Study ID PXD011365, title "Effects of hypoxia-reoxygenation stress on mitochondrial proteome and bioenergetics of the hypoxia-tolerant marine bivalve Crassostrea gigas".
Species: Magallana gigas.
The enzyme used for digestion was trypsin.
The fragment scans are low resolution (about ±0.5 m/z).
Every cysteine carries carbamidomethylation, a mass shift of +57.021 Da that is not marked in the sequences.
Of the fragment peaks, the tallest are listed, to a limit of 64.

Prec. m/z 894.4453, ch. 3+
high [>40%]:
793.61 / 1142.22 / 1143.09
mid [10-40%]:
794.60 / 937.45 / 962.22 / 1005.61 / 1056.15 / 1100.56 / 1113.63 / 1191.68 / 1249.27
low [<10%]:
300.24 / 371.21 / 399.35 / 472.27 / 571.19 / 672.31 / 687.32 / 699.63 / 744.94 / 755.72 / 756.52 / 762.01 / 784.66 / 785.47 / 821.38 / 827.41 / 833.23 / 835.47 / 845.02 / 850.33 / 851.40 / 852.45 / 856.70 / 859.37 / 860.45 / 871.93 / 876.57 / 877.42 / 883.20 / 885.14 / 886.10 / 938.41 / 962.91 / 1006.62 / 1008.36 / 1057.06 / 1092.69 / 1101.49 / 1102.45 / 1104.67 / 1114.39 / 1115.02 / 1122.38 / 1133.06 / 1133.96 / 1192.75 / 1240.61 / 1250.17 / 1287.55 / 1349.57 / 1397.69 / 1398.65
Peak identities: 472.27 is y4, 744.94 is y14 2+, 845.02 is y16 2+ +TV, 962.22 is y18 2+ +FS, 1005.61 is y19 2+ +S, 1056.15 is y20 2+ +T, 1113.63 is y21 2+ +D, 1142.22 is y22 2+ +G, 1191.68 is y23 2+ +V, 1249.27 is y24 2+ +D, 833.23 is y24 3+, 300.24 is b3 +LAD, 399.35 is b4 +V, 571.19 is b6 +GD, 672.31 is b7 +T, 1133.06 is y22-H2O 2+
Interpretation: LADVGDTSFSTVSEVACGGDLKPSIR
Assignment confidence: probable
Modifications: only the fixed ones
Chemical formula: C113H185N31O42S
Mass error: +4.7 ppm
Matched intensity: 42%
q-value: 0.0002
Neutral mass: 2680.314 Da
Order not fixed by the main ion series: L1-A2, F9-S10, T11-V12, S13-K22, P23-R26